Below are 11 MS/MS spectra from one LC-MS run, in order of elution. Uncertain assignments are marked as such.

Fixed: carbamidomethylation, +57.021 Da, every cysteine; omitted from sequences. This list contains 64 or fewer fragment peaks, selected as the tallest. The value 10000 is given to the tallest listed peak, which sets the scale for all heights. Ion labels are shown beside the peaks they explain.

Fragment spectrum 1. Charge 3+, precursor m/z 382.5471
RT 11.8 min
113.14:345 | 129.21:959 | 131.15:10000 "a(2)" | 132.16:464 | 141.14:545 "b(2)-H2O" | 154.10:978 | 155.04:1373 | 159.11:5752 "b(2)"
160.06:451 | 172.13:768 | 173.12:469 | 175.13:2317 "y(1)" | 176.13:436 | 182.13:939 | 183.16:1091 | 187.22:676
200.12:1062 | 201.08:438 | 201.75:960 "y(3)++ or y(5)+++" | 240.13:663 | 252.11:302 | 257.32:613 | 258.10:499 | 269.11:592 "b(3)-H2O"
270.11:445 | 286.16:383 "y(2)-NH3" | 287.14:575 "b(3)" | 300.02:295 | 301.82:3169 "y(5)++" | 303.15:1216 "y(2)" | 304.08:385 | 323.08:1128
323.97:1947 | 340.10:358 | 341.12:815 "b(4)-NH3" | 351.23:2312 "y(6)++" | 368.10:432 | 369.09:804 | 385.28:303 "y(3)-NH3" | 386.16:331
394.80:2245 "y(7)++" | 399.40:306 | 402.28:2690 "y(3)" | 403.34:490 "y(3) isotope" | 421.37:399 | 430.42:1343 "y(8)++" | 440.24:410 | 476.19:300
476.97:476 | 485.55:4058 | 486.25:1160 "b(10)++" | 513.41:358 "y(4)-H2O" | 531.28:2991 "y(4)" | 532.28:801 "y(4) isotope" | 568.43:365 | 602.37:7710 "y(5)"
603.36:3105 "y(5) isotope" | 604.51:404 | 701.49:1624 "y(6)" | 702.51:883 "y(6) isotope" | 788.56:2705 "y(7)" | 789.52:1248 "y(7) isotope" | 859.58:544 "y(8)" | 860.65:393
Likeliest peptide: SAQASVAEVKR
Probability: 0.99

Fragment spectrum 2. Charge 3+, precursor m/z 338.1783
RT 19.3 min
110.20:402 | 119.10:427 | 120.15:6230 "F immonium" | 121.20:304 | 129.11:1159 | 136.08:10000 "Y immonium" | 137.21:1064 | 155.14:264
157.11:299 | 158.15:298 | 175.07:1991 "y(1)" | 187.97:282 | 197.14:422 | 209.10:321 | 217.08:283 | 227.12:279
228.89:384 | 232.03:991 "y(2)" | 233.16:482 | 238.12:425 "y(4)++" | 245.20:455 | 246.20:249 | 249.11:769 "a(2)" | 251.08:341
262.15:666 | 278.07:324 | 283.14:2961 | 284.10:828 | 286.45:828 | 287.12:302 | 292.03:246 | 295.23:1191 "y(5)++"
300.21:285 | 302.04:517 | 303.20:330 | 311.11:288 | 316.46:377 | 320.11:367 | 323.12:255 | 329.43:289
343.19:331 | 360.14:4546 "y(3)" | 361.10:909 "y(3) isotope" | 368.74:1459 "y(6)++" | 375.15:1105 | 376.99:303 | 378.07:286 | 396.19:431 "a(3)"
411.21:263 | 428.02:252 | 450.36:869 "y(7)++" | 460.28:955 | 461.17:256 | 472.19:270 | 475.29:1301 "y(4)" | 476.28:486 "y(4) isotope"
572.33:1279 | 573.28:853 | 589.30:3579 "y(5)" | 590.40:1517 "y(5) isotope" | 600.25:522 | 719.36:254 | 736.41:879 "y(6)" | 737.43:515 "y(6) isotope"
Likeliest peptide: IYFNDKGR
Probability: 0.99

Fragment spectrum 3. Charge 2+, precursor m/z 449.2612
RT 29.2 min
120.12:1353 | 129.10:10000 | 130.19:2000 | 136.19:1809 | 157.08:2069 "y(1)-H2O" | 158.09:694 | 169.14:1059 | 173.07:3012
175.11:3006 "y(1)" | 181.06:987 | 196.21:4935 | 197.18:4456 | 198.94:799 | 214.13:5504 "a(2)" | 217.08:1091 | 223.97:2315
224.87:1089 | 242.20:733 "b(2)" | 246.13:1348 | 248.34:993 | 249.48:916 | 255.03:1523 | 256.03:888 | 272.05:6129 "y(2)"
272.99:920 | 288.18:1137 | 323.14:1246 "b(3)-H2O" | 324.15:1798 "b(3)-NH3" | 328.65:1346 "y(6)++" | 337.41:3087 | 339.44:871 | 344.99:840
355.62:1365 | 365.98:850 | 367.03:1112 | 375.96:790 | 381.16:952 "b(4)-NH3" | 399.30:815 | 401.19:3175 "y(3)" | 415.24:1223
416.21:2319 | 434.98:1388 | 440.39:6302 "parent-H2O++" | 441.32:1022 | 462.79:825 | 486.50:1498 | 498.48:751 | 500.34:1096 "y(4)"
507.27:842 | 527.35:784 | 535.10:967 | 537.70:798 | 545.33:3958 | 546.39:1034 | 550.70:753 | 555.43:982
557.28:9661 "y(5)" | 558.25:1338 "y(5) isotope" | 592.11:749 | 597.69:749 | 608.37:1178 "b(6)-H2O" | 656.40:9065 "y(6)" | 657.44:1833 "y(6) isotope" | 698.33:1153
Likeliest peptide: QIVGVEPR
Probability: 0.99

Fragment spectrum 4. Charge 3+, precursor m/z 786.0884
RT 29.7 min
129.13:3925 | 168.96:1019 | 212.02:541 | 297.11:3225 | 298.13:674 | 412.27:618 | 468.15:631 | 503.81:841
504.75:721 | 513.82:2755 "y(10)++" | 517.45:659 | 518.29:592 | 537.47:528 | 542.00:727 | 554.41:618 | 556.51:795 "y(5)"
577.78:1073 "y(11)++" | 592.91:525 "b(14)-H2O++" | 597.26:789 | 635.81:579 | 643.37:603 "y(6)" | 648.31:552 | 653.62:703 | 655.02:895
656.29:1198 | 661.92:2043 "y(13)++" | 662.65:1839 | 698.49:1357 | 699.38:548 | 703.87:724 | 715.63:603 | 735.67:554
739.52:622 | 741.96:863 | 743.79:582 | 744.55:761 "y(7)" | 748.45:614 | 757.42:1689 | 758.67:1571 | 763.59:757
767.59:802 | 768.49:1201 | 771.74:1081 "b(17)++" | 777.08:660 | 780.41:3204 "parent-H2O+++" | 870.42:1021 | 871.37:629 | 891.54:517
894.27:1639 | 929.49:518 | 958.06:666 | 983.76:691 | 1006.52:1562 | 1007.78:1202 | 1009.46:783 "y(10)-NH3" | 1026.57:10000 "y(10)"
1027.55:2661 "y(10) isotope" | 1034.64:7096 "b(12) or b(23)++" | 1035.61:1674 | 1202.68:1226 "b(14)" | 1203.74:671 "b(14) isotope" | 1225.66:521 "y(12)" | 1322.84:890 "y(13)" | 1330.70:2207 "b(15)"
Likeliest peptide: GPSGPARPSAGVPAKPNATSGPLNR
Probability: 0.90

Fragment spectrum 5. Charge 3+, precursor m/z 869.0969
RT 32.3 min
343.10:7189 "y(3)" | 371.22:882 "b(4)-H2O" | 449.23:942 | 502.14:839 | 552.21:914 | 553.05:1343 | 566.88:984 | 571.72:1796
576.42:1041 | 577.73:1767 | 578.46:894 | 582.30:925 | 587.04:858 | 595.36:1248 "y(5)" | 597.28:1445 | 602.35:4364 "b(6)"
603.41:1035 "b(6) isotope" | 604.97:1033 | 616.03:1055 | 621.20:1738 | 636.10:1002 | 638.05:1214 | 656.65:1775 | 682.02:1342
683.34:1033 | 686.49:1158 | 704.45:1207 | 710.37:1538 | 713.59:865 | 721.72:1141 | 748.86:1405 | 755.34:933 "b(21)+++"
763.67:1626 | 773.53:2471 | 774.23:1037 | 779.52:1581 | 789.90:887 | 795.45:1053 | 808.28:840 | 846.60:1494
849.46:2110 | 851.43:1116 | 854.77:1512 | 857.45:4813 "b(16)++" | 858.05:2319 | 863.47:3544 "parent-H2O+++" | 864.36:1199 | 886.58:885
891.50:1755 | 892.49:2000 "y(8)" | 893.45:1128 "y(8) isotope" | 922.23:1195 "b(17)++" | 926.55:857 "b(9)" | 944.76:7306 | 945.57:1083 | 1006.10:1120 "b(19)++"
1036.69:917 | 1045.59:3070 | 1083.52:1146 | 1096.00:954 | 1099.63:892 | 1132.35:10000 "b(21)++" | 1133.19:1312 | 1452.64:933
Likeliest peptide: ASETGRPARVEPTFVDEPAHDPAR
Probability: 0.90

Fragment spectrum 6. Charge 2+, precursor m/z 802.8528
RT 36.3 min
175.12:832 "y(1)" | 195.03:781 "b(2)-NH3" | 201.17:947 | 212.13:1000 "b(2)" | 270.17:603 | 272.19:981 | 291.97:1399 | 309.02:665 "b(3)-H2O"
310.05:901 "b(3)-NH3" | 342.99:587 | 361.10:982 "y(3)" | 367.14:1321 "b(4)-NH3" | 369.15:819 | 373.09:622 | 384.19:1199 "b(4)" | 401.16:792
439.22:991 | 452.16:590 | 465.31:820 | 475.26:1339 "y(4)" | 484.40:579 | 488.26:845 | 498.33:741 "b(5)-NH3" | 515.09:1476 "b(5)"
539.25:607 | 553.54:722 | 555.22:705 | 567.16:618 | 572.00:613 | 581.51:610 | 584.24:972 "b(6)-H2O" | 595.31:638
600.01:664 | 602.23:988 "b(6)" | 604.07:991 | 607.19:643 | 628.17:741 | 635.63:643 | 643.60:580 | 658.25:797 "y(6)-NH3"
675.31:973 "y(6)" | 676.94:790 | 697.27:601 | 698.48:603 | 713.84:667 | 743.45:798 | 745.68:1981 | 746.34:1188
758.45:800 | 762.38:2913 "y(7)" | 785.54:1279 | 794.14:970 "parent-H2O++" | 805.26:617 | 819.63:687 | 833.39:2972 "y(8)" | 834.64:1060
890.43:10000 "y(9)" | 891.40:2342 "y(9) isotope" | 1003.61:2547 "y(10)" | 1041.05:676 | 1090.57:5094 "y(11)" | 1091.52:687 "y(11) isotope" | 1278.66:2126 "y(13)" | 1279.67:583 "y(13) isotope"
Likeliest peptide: NPDGMSLGASAENGER
Probability: 0.99

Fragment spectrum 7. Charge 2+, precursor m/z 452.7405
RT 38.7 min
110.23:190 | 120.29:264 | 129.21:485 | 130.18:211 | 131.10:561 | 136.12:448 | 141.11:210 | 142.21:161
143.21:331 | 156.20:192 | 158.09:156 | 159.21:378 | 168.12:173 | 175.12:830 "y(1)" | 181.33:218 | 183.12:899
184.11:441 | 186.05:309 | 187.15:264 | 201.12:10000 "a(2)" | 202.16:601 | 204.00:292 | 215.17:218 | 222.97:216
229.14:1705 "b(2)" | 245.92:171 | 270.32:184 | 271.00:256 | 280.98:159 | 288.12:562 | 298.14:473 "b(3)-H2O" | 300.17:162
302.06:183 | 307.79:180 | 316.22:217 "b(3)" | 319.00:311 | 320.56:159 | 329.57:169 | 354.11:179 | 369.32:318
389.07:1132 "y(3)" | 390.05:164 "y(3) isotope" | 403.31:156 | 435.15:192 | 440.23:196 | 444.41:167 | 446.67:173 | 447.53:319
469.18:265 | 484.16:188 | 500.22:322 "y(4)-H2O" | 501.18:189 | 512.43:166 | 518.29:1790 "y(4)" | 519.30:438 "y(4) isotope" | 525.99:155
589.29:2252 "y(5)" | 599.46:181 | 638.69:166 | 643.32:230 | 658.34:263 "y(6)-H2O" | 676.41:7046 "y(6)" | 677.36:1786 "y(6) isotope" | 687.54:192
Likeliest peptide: DLSAETLR
Probability: 0.99

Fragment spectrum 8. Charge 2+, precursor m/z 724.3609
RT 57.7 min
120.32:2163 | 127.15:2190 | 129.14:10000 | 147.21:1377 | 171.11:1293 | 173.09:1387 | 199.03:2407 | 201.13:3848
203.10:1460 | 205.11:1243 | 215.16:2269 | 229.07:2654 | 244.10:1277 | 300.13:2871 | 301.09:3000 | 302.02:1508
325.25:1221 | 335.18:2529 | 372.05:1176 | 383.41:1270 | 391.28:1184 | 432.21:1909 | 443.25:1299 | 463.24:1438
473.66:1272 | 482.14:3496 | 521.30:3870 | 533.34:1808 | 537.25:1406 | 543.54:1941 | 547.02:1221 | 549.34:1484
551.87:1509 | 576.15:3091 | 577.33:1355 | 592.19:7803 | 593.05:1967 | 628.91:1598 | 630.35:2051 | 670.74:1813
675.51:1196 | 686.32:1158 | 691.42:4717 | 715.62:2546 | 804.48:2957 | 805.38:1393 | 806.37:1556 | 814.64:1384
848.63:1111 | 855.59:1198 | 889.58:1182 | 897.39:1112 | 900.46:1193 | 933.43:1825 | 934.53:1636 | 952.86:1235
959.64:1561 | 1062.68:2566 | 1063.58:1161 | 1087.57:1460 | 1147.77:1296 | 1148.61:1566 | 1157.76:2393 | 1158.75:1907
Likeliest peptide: unknown

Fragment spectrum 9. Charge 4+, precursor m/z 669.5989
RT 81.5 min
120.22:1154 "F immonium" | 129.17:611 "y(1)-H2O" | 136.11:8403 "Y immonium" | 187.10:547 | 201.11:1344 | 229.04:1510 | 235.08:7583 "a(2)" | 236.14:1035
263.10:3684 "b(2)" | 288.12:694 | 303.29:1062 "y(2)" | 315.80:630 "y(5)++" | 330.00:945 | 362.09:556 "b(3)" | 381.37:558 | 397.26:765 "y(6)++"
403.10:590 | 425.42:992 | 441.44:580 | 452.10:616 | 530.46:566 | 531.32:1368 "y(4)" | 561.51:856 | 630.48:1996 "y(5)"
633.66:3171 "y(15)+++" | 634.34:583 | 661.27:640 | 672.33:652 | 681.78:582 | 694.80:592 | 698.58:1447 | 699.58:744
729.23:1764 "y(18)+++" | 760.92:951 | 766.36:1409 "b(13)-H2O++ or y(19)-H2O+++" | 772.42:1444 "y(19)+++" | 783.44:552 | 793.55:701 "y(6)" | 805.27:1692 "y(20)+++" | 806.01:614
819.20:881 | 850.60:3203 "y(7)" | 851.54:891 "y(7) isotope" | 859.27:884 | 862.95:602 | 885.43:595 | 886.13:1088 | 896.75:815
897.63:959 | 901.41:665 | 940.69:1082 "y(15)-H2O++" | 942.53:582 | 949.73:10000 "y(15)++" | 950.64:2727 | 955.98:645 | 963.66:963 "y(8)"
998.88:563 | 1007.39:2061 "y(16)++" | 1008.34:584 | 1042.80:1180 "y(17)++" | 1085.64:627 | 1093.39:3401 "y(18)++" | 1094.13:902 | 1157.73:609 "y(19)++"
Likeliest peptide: VYVETADPFERELYLGYVLDRK
Probability: 0.99

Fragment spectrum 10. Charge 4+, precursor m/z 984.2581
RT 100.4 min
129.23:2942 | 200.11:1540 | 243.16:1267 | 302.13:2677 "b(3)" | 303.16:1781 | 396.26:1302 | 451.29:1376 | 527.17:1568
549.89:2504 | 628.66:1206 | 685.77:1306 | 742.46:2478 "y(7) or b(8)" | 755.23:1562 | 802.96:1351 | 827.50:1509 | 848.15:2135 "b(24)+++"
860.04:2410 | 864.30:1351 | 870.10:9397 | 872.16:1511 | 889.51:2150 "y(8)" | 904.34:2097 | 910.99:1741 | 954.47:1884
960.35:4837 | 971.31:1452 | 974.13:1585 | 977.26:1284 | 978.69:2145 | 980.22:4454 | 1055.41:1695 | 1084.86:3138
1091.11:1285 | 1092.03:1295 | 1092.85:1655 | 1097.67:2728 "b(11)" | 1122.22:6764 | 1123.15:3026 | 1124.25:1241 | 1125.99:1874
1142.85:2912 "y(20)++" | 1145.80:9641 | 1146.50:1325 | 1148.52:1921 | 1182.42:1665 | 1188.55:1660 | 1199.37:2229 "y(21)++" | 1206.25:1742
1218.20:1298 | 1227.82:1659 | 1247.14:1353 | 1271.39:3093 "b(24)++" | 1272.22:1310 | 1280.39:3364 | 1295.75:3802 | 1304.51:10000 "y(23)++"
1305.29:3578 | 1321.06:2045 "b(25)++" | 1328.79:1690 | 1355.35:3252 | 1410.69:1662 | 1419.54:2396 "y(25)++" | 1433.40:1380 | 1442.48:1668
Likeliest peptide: GLMAKPSGEIIETPIISNFKEGLDVLEYFNSTHGAR
Probability: 0.90

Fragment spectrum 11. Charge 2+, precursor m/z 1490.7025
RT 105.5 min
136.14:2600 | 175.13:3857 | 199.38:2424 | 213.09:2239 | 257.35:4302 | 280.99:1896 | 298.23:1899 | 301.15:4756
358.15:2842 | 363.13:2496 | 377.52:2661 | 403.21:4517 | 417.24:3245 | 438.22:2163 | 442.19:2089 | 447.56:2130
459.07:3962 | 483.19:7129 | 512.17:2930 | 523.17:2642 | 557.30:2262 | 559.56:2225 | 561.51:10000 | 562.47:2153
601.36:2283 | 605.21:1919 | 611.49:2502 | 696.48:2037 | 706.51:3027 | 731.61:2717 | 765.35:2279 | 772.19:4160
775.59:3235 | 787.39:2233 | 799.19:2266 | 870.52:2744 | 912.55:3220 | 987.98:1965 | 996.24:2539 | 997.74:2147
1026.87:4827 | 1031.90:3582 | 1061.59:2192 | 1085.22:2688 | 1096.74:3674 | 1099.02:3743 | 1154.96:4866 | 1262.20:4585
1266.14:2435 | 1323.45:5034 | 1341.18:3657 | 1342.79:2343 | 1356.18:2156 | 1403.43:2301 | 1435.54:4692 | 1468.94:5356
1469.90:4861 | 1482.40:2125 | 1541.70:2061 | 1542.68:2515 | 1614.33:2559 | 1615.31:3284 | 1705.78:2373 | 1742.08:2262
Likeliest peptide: not identified

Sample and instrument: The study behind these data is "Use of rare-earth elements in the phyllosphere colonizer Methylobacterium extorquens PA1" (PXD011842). The sample is from Methylorubrum extorquens PA1. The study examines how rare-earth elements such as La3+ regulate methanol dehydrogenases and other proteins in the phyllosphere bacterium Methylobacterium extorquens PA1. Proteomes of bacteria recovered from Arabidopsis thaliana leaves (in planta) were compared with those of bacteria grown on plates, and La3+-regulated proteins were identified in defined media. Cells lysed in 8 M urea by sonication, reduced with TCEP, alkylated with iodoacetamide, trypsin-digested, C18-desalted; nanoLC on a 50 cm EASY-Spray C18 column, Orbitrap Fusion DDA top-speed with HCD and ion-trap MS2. Experimental condition: strain: PA1; material: bacterial cells. Digested with trypsin. Spectra were recorded on Orbitrap Fusion using HCD fragmentation. Fragment masses are of low resolution, good to about 0.5 m/z.